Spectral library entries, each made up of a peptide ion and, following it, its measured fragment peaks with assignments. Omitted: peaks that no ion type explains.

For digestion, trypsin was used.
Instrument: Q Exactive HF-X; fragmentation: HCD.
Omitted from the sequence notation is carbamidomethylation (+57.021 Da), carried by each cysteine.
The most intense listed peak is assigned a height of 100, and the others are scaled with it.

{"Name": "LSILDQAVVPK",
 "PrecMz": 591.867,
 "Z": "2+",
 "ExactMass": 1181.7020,
 "ions": [[129.104, 29, "y1-H2O"], [147.115, 22, "y1"], [173.131, 52, "a2"], [183.115, 10, "b2-H2O"], [201.126, 54, "b2"], [226.158, 12, "y2-H2O"], [244.169, 100, "y2"], [296.201, 49, "b3-H2O"], [314.212, 17, "b3"], [343.239, 35, "y3"], [414.204, 25, "DQAV internal"], [641.406, 15, "y6"], [756.436, 57, "y7"], [869.520, 59, "y8"], [982.610, 16, "y9"], [1069.645, 16, "y10"]]}
How sure: high, 99%